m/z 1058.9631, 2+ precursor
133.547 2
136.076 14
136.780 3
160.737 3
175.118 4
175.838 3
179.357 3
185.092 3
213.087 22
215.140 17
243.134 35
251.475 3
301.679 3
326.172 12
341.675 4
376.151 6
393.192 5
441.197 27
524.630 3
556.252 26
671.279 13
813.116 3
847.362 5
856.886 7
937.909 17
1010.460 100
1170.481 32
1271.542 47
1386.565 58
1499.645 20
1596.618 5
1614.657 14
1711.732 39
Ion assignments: immonium Y (136.076); y1 (175.118); int PD-CO (185.092); int PD (213.087); a2 (215.140); b2 (243.134); int PDL (326.172); int YPD (376.151); y3 (393.192); int PDLD (441.197); y4 (556.252); y5 (671.279); y14-H2O(2+) (847.362); y15(2+) (937.909); y8 (1010.460); y9 (1170.481); y10 (1271.542); y11 (1386.565); y12 (1499.645); y13 (1614.657); y14 (1711.732)
Best hit: LEYPDLDTC[Carbamidomethyl]PLEDYSMR [0.99]
Mods: carbamidomethylation on C9 | Elemental formula: C91H137N21O33S2 | Theoretical neutral mass: 2115.9129 Da | Precursor mass error: -0.6 ppm | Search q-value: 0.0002 | Neutral mass: 2115.912 Da

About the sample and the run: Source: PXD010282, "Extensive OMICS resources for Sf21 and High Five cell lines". Organisms in this study: Spodoptera frugiperda and Trichoplusia ni. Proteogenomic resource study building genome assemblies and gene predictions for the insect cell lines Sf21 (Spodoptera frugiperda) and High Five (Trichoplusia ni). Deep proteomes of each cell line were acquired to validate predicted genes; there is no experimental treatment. Recorded for this sample: strain: High Five; material: cells; extract: tryptic peptides, high pH reversed-phase prefractionated; method: MaxQuant Andromeda peak list, HCD FTMS. Peptides were generated by digestion with trypsin. Fragment m/z values are singly charged equivalents where a charge could be assigned, and as recorded otherwise.